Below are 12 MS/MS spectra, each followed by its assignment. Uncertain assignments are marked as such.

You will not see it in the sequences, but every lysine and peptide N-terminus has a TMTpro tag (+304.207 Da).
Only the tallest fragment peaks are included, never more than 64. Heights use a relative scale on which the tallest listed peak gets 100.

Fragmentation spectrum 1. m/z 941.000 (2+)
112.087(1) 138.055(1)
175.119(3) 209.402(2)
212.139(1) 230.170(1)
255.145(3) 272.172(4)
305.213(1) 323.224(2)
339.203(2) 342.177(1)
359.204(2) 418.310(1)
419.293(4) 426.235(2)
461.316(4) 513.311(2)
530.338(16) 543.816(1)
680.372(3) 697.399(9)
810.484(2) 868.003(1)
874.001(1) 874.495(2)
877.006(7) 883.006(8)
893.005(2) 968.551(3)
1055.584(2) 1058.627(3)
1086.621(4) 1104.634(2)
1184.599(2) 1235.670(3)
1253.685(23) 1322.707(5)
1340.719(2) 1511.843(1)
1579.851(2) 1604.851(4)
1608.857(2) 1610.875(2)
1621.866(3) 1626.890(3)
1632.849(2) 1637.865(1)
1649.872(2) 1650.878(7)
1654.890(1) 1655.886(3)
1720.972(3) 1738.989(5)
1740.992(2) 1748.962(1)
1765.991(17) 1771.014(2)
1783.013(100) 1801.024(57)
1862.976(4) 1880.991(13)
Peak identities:
m/z 175.119: y1 +R
m/z 272.172: y2 +P
m/z 359.204: y3 +S
m/z 697.399: y6 +PLQ
m/z 810.484: y7 +I
m/z 968.551: y9 +SA
m/z 1055.584: y10 +S
m/z 1253.685: y12 +PT
m/z 461.316: b1 +R
m/z 1184.599: b8
m/z 255.145: y2-NH3
m/z 342.177: y3-NH3
m/z 680.372: y6-NH3
m/z 1235.670: y12-H2O
m/z 1322.707: y13-H3PO4
m/z 530.338: b2-H3PO4
m/z 1086.621: b8-H3PO4
m/z 543.816: b8-H3PO4++
m/z 1511.843: b12-H3PO4
m/z 1880.991: precursor
m/z 339.203: internal-PLQ
m/z 426.235: internal-PLQS
m/z 112.087: R-NH3 immonium
m/z 305.213: intact tag
Candidate: RS[Phospho]PTSSAIPLQSPR
Conf.: 99%
Other possibilities: none
PTMs: phosphorylation on S2
Organism: Homo sapiens
Order not fixed by the main ion series: P3-T4, S6-A7, P9-Q11

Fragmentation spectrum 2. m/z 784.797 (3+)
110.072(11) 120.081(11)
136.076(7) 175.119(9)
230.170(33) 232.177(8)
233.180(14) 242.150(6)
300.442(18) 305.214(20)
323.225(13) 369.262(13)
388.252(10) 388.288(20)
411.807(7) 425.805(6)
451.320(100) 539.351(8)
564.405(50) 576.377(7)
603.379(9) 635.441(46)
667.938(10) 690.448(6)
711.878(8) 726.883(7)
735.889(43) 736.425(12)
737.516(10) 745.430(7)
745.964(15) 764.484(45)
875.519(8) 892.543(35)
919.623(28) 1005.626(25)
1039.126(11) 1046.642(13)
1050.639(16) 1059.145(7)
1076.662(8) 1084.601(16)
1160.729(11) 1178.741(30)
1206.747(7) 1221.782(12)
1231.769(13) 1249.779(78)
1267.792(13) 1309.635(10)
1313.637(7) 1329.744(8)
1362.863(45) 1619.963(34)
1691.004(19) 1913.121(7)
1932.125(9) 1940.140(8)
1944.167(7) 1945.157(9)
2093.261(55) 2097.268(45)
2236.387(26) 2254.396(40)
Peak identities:
m/z 451.320: y1 +K
m/z 564.405: y2 +L
m/z 635.441: y3 +A
m/z 764.484: y4 +E
m/z 892.543: y5 +Q
m/z 1005.626: y6 +L
m/z 1076.662: y7 +A
m/z 737.516: b1 +K
m/z 369.262: b1++
m/z 425.805: b2++ +I
m/z 875.519: y5-NH3
m/z 919.623: b3-H3PO4
m/z 539.351: b5-H3PO4++
m/z 1178.741: b6-H3PO4
m/z 1249.779: b7-H3PO4
m/z 1329.744: b7-H2O
m/z 1362.863: b8-H3PO4
m/z 745.964: b9-H3PO4++
m/z 1619.963: b10-H3PO4
m/z 1691.004: b11-H3PO4
m/z 242.150: internal-LQ
m/z 305.214: intact tag
Candidate: KIS[Phospho]GTTALQEALK
Conf.: 70%
Other possibilities: KISGT[Phospho]TALQEALK (25%)
The peaks do not settle the modification site.

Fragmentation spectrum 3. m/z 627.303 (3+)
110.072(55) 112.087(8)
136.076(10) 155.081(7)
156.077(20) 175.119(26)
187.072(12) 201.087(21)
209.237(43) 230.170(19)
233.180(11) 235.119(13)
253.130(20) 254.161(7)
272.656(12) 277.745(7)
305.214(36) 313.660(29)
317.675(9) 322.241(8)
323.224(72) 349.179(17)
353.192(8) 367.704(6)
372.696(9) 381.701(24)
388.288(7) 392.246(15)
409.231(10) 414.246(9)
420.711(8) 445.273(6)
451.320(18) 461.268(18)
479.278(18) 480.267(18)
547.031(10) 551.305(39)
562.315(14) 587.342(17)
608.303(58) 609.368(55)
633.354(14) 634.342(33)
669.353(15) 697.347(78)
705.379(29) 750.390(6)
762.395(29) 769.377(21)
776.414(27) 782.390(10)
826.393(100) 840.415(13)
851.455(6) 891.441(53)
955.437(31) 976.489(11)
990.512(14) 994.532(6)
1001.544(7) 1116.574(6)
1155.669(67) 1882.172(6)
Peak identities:
m/z 175.119: y1 +R
m/z 634.342: b3 +AEE
m/z 705.379: b4 +A
m/z 776.414: b5 +A
m/z 112.087: R-NH3 immonium
m/z 305.214: intact tag
Candidate: AEEAAQNISDDQER
Conf.: 90%
Other possibilities: none
PTMs: only the fixed ones
Organism: Homo sapiens
Order not fixed by the main ion series: A1-E3, Q6-E13

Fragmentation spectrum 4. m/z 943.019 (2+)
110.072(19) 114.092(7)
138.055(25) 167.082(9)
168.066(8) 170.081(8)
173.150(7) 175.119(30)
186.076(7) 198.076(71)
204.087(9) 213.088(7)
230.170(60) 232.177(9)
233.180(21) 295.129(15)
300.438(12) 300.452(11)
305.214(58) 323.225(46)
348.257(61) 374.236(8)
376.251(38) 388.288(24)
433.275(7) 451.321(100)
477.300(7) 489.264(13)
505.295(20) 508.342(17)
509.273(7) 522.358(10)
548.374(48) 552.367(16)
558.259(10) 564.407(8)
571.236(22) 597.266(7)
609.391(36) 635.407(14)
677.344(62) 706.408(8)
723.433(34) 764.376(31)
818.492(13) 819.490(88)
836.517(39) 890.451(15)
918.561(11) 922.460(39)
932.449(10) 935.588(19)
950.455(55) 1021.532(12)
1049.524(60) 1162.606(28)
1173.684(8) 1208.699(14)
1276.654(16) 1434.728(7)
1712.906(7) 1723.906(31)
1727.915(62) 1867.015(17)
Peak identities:
m/z 451.321: y1 +K
m/z 552.367: y2 +T
m/z 609.391: y3 +G
m/z 723.433: y4 +N
m/z 836.517: y5 +L
m/z 935.588: y6 +V
m/z 1208.699: y8 +SW
m/z 376.251: b1 +A
m/z 505.295: b2 +E
m/z 677.344: b4 +GD
m/z 764.376: b5 +S
m/z 950.455: b6 +W
m/z 1049.524: b7 +V
m/z 1162.606: b8 +L
m/z 1276.654: b9 +N
m/z 1434.728: b11 +GT
m/z 706.408: y4-NH3
m/z 819.490: y5-NH3
m/z 918.561: y6-NH3
m/z 932.449: b6-H2O
m/z 348.257: a1
m/z 477.300: a2
m/z 922.460: a6
m/z 1021.532: a7
m/z 305.214: intact tag
Candidate: AEGDSWVLNGTK
Conf.: 99%
Other possibilities: none
PTMs: only the fixed ones
Organism: Homo sapiens
Order not fixed by the main ion series: G3-D4

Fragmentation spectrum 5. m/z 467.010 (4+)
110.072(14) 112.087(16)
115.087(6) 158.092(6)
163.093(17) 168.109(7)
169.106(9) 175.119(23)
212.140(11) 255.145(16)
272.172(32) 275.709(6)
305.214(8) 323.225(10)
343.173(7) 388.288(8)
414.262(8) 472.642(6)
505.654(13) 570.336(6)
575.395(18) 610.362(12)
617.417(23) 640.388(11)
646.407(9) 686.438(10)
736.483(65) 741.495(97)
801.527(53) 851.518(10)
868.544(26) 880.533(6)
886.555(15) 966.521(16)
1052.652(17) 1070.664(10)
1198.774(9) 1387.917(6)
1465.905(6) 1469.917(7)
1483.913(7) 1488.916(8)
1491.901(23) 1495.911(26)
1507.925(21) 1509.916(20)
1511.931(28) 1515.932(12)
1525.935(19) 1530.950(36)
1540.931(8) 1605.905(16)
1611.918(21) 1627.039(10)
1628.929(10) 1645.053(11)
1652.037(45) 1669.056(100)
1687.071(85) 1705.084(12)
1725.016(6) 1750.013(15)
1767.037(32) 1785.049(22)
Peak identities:
m/z 175.119: y1 +R
m/z 272.172: y2 +P
m/z 801.527: y4 +PK
m/z 617.417: b2 +RR
m/z 158.092: y1-NH3
m/z 255.145: y2-NH3
m/z 686.438: b3-H3PO4
m/z 966.521: b5-H3PO4
m/z 112.087: R-NH3 immonium
m/z 305.214: intact tag
Candidate: RRS[Phospho]LS[Phospho]PKPR
Conf.: 90%
Other possibilities: none
PTMs: phosphorylation on S3 and phosphorylation on S5
Organism: Homo sapiens
Order not fixed by the main ion series: R1-R2, S3-S5, P6-K7

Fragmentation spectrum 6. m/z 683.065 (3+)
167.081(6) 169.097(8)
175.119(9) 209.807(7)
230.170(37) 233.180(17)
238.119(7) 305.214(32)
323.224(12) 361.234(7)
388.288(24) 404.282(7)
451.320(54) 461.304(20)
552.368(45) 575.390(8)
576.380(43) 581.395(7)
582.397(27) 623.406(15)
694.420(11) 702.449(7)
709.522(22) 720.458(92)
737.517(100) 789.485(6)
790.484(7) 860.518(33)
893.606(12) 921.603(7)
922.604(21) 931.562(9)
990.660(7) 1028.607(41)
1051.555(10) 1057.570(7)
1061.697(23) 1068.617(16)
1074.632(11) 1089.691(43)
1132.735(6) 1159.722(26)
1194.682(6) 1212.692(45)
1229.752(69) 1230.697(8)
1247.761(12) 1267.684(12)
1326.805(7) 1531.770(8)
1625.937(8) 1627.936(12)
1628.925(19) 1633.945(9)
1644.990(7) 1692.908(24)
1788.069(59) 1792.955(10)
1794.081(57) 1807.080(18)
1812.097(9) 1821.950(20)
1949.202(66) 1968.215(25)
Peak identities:
m/z 451.320: y1 +K
m/z 552.368: y2 +T
m/z 623.406: y3 +A
m/z 720.458: y4 +P
m/z 737.517: b1 +K
m/z 921.603: b3 +PS
m/z 461.304: b3++
m/z 1089.691: b5 +PA
m/z 702.449: y4-H2O
m/z 789.485: y5-H3PO4
m/z 860.518: y6-H3PO4
m/z 931.562: y7-H3PO4
m/z 1028.607: y8-H3PO4
m/z 1212.692: y10-H3PO4
m/z 1229.752: b7-H3PO4
m/z 1326.805: b8-H3PO4
m/z 709.522: a1
m/z 893.606: a3
m/z 1061.697: a5
m/z 169.097: internal-PA
m/z 305.214: intact tag
Candidate: KPSPAAS[Phospho]PATK
Conf.: 99%
Other possibilities: none
PTMs: phosphorylation on S7
Organism: Homo sapiens
Order not fixed by the main ion series: P2-S3, P4-A5, A6-S7

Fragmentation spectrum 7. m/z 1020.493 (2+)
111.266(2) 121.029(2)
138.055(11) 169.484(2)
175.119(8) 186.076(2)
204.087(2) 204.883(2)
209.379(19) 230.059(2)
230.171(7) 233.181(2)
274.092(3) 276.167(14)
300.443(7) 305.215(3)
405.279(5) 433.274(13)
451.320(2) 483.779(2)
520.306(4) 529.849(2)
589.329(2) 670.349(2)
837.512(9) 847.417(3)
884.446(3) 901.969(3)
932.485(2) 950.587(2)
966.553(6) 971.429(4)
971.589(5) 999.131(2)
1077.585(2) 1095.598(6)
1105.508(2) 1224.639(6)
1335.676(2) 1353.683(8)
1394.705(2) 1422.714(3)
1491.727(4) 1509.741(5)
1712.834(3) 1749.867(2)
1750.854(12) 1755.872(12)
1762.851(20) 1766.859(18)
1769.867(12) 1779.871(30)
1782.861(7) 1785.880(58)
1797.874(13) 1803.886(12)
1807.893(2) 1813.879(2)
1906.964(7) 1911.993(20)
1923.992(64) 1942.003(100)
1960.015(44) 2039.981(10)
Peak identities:
m/z 175.119: y1 +R
m/z 276.167: y2 +T
m/z 837.512: y4 +KE
m/z 966.553: y5 +E
m/z 483.779: y5++
m/z 1095.598: y6 +E
m/z 1224.639: y7 +E
m/z 1353.683: y8 +E
m/z 433.274: b1 +Q
m/z 520.306: b2 +S
m/z 1077.585: y6-H2O
m/z 1335.676: y8-H2O
m/z 1422.714: y9-H3PO4
m/z 1509.741: y10-H3PO4
m/z 589.329: b3-H3PO4
m/z 847.417: b5-H3PO4
m/z 1105.508: b7-H3PO4
m/z 884.446: b10-H3PO4++
m/z 405.279: a1
m/z 2039.981: precursor
m/z 305.215: intact tag
Candidate: QSS[Phospho]EEEEKETR
Conf.: 98%
Other possibilities: none
PTMs: phosphorylation on S3
Organism: Homo sapiens
Order not fixed by the main ion series: K8-E9

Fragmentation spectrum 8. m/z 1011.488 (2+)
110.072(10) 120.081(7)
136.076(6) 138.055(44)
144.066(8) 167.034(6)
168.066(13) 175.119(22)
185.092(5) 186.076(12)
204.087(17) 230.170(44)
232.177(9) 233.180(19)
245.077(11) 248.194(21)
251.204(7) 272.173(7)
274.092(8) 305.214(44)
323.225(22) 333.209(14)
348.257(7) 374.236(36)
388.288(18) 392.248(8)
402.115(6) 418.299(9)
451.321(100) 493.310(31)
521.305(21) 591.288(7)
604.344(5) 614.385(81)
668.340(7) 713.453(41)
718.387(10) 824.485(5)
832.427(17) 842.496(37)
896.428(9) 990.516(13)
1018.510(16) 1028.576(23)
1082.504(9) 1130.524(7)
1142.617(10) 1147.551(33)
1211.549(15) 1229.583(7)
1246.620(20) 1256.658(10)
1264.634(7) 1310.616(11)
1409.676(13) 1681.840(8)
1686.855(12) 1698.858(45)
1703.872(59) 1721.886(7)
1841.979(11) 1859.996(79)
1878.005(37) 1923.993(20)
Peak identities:
m/z 451.321: y1 +K
m/z 614.385: y2 +Y
m/z 713.453: y3 +V
m/z 842.496: y4 +E
m/z 1028.576: y5 +W
m/z 1142.617: y6 +N
m/z 1256.658: y7 +N
m/z 824.485: y4-H2O
m/z 521.305: b2-H3PO4
m/z 668.340: b3-H3PO4
m/z 896.428: b5-H3PO4
m/z 1082.504: b6-H3PO4
m/z 1211.549: b7-H3PO4
m/z 1310.616: b8-H3PO4
m/z 591.288: a2
m/z 120.081: F immonium
m/z 136.076: Y immonium
m/z 305.214: intact tag
Candidate: S[Phospho]FM[Oxidation]NNWEVYK
Conf.: 99%
Other possibilities: none
PTMs: phosphorylation on S1 and oxidation on M3
Organism: Homo sapiens
Order not fixed by the main ion series: S1-M3

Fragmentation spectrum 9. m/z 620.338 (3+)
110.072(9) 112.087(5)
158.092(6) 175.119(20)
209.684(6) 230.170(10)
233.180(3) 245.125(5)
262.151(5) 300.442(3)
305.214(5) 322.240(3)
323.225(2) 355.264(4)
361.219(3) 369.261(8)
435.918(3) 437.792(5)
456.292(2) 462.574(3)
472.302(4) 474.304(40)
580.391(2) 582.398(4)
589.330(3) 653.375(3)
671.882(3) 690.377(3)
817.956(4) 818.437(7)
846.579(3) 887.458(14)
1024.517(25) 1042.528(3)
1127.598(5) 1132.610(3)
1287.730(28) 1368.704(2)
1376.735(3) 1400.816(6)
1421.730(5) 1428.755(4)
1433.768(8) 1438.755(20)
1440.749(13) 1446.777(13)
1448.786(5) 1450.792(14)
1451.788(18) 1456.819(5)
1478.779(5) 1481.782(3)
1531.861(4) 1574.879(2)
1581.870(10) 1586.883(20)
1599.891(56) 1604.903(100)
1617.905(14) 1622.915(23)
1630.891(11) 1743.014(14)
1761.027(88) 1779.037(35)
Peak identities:
m/z 175.119: y1 +R
m/z 262.151: y2 +S
m/z 361.219: y3 +V
m/z 474.304: y4 +L
m/z 589.330: y5 +D
m/z 690.377: y6 +T
m/z 818.437: y7 +Q
m/z 369.261: b1++ +K
m/z 437.792: b2++ +H
m/z 158.092: y1-NH3
m/z 245.125: y2-NH3
m/z 456.292: y4-H2O
m/z 887.458: y8-H3PO4
m/z 1024.517: y9-H3PO4
m/z 472.302: b3-H3PO4++
m/z 1287.730: b6-H3PO4
m/z 1400.816: b7-H3PO4
m/z 846.579: a2
m/z 110.072: H immonium
m/z 112.087: R-NH3 immonium
m/z 305.214: intact tag
Candidate: KHS[Phospho]QTDLVSR
Conf.: 99%
Other possibilities: none
PTMs: phosphorylation on S3
Organism: Homo sapiens
Order not fixed by the main ion series: none

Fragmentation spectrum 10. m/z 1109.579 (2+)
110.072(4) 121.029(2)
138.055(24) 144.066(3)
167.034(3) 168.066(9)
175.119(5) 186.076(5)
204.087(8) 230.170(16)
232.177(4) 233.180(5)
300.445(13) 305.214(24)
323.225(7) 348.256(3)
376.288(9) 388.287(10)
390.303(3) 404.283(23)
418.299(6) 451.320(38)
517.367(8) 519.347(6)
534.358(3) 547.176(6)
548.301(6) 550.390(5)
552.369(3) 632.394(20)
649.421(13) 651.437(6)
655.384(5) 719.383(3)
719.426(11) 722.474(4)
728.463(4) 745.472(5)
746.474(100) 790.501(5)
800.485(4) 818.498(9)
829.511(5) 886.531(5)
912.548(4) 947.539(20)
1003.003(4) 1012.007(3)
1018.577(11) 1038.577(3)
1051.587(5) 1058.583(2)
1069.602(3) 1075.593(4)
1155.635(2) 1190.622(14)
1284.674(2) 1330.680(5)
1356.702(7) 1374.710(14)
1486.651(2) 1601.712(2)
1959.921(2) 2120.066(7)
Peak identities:
m/z 451.320: y1 +K
m/z 552.369: y2 +T
m/z 649.421: y3 +P
m/z 746.474: y4 +P
m/z 404.283: b1 +V
m/z 517.367: b2 +L
m/z 632.394: b3 +D
m/z 719.426: b4 +S
m/z 818.498: b5 +V
m/z 947.539: b6 +E
m/z 1018.577: b7 +A
m/z 1075.593: b8 +G
m/z 1190.622: b9 +D
m/z 534.358: y2-H2O
m/z 728.463: y4-H2O
m/z 829.511: y5-H3PO4
m/z 800.485: b5-H2O
m/z 1374.710: b11-H3PO4
m/z 376.288: a1
m/z 790.501: a5
m/z 305.214: intact tag
Candidate: VLDSVEAGDTT[Phospho]PPTK
Conf.: 98%
Other possibilities: none
PTMs: phosphorylation on T11
Organism: Homo sapiens
Order not fixed by the main ion series: T10-T11

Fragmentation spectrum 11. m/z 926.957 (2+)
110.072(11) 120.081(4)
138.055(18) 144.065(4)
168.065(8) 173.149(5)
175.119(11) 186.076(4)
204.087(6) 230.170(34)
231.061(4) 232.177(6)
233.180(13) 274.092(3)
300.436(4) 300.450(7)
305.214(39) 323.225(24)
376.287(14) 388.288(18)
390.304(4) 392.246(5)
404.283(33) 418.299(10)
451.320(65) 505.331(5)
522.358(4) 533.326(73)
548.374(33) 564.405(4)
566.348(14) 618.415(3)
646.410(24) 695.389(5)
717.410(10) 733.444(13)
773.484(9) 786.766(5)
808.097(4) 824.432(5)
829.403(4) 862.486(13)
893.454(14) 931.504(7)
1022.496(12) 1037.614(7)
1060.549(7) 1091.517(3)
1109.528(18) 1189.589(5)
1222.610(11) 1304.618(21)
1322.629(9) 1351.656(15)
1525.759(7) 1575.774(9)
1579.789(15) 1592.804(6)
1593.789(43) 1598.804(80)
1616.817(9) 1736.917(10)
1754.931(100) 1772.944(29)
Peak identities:
m/z 451.320: y1 +K
m/z 566.348: y2 +D
m/z 695.389: y3 +E
m/z 824.432: y4 +E
m/z 404.283: b1 +V
m/z 533.326: b2 +E
m/z 646.410: b3 +L
m/z 733.444: b4 +S
m/z 862.486: b5 +E
m/z 893.454: y5-H3PO4
m/z 1022.496: y6-H3PO4
m/z 1109.528: y7-H3PO4
m/z 1222.610: y8-H3PO4
m/z 1351.656: y9-H3PO4
m/z 931.504: b6-H3PO4
m/z 1060.549: b7-H3PO4
m/z 1189.589: b8-H3PO4
m/z 1304.618: b9-H3PO4
m/z 376.287: a1
m/z 505.331: a2
m/z 618.415: a3
m/z 305.214: intact tag
Candidate: VELSES[Phospho]EEDK
Conf.: 99%
Other possibilities: none
PTMs: phosphorylation on S6
Organism: Homo sapiens
Order not fixed by the main ion series: none

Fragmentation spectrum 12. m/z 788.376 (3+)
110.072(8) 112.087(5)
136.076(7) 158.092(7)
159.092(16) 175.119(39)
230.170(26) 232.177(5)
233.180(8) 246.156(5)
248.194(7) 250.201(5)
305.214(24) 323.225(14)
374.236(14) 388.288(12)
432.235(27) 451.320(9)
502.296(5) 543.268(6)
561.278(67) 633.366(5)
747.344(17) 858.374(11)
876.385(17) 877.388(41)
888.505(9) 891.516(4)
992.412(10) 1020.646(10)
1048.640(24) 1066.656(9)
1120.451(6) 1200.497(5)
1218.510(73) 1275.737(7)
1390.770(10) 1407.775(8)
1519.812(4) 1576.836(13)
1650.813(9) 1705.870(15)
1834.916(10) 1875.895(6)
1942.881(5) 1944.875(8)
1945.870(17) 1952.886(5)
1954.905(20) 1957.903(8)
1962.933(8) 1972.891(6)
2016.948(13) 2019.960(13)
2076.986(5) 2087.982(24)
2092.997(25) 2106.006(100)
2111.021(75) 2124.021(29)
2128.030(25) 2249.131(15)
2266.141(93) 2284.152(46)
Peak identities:
m/z 175.119: y1 +R
m/z 246.156: y2 +A
m/z 432.235: y3 +W
m/z 561.278: y4 +E
m/z 747.344: y6 +AD
m/z 876.385: y7 +E
m/z 1120.451: y9 +ED
m/z 158.092: y1-NH3
m/z 543.268: y4-H2O
m/z 858.374: y7-H2O
m/z 502.296: b2-H3PO4
m/z 1048.640: b4-H3PO4
m/z 112.087: R-NH3 immonium
m/z 159.092: W immonium
m/z 305.214: intact tag
Candidate: S[Phospho]QNKPEDEADEWAR
Conf.: 99%
Other possibilities: none
PTMs: phosphorylation on S1
Organism: Homo sapiens
Order not fixed by the main ion series: S1-P5, E6-D7, A9-D10

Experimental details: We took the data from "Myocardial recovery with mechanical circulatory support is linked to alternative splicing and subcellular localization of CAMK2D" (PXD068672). The origin of the sample is Homo sapiens. SP3 digestion with Lys-C/trypsin, serial TiO2 then Fe-NTA phosphopeptide enrichment, TMTpro labelling, high-pH reversed-phase fractionation into 12 fractions, nanoLC C18 on Q Exactive HF-X, MS2 by HCD. The protease here was trypsin. Spectra from Q Exactive HF-X. Fragments with a clear isotope pattern were recalculated as singly charged ions.